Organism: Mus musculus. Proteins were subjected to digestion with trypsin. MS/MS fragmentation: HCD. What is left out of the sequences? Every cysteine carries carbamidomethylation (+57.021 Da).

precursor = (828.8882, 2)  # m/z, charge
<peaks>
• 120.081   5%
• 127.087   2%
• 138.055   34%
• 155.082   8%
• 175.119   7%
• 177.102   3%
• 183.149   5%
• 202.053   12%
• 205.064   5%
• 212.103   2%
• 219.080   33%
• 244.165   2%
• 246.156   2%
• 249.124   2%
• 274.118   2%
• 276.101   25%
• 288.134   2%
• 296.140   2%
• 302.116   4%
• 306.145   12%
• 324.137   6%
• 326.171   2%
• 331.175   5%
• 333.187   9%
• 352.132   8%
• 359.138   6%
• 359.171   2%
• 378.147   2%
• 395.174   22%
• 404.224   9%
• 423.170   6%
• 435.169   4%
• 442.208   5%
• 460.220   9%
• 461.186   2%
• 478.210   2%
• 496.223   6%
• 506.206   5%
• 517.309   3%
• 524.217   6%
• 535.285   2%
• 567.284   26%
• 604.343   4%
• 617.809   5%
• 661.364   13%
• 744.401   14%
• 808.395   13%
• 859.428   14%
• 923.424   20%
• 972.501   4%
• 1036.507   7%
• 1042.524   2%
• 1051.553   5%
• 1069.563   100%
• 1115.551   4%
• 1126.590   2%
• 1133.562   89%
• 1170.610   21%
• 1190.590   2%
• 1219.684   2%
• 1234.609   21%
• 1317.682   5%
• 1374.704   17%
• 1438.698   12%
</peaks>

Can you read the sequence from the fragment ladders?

From precursor m/z 828.8882 and charge 2+, the neutral mass comes to 1655.762 Da.

y ladder (C-terminus first), start = water + proton (19.018):
y1 175.119: +156.101 = R
y2 246.156: +71.037 = A
y3 333.187: +87.031 = S
y4 404.224: +71.037 = A
y5 517.309: +113.085 = L/I
y6 604.343: +87.034 = S
y7 661.364: +57.021 = G
y8 808.395: +147.031 = M(+15.99)
y9 923.424: +115.029 = D
y10 1036.507: +113.083 = L/I
y11 1133.562: +97.055 = P
y12 1234.609: +101.047 = T
y14 1438.698: +204.089 = a gap (could be F + G, in either order)
Intact peptide (MH+) less the final y ion: 218.07 = a gap (could be A + M(+15.99), or M + S, in either order)

b-ion series, N-terminus onward, starting at 1.007 (a proton):
b2 219.080: +218.073 = a gap (could be A + M(+15.99), or M + S, in either order)
b3 276.101: +57.021 = G
b4 423.170: +147.069 = F
b5 524.217: +101.047 = T

Combined: [218.073]GFTPLDM(ox)GSLASAR. These steps give only the mass of each gap. Any L could be I.

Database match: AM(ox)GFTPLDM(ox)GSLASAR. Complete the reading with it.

- AM(ox): calculated 218.073, observed 218.073
Calculated mass 1655.765 Da; observed 1655.762 Da.

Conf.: 99%
Identified fragments:
- y11-CH4SO, 1069.563
- y11, 1133.562
- b2, 219.080
- y11++, 567.284
- b3, 276.101
- a4, 395.174
- y12-CH4SO, 1170.610
- y12, 1234.609
- y9, 923.424
- y14-CH4SO, 1374.704
- y9-CH4SO, 859.428
- y8-CH4SO, 744.401
- y8, 808.395
- y7, 661.364
- y14, 1438.698
- int. GFT, 306.145
- b5-CH4SO, 460.220
- y4, 404.224
- y3, 333.187
- int. M(ox)GF, 352.132
- b2-CH4SO, 155.082
- y10, 1036.507
- y1, 175.119
- b5, 524.217
- b4, 423.170
- a5, 496.223
- F immonium, 120.081
- b5-H2O, 506.206
- int. M(ox)G, 205.064
- y12++, 617.809
- y13-CH4SO, 1317.682
- y11-H2O, 1115.551
- y6, 604.343
- y5, 517.309
- y2, 246.156
- b4-CH4SO, 359.171
- int. PLD, 326.171
- int. FT, 249.124
- b3-CH4SO, 212.103
- int. GFT-H2O, 288.134
- y11-CH4SO++, 535.285